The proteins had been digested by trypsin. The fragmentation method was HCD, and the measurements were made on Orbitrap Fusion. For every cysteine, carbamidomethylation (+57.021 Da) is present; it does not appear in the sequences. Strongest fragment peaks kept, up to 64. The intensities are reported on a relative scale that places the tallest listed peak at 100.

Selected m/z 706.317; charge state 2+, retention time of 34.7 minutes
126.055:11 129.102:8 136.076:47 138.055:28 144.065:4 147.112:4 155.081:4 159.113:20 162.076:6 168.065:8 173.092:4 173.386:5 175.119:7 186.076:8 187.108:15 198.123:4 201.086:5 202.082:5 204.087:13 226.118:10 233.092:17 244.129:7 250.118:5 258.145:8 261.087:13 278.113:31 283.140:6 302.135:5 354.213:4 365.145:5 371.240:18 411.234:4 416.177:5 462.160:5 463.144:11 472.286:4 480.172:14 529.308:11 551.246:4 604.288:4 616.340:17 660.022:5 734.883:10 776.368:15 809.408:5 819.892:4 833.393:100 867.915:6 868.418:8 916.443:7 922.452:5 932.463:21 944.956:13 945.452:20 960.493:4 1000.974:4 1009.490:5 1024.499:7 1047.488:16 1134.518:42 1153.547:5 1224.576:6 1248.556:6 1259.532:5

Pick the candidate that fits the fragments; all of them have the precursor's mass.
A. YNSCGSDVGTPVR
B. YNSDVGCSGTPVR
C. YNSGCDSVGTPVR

B

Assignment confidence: 99%
Ion assignments:
m/z 136.076: Y immonium
m/z 175.119: y1
m/z 202.082: NS internal
m/z 250.118: a2
m/z 261.087: b2-NH3
m/z 278.113: b2
m/z 302.135: SDV internal
m/z 354.213: y3-NH3
m/z 365.145: b3
m/z 371.240: y3
m/z 416.177: NSDV internal
m/z 462.160: b4-H2O
m/z 463.144: b4-NH3
m/z 472.286: y4
m/z 480.172: b4
m/z 529.308: y5
m/z 616.340: y6
m/z 776.368: y7
m/z 833.393: y8
m/z 932.463: y9
m/z 1047.488: y10
m/z 1134.518: y11
m/z 1248.556: y12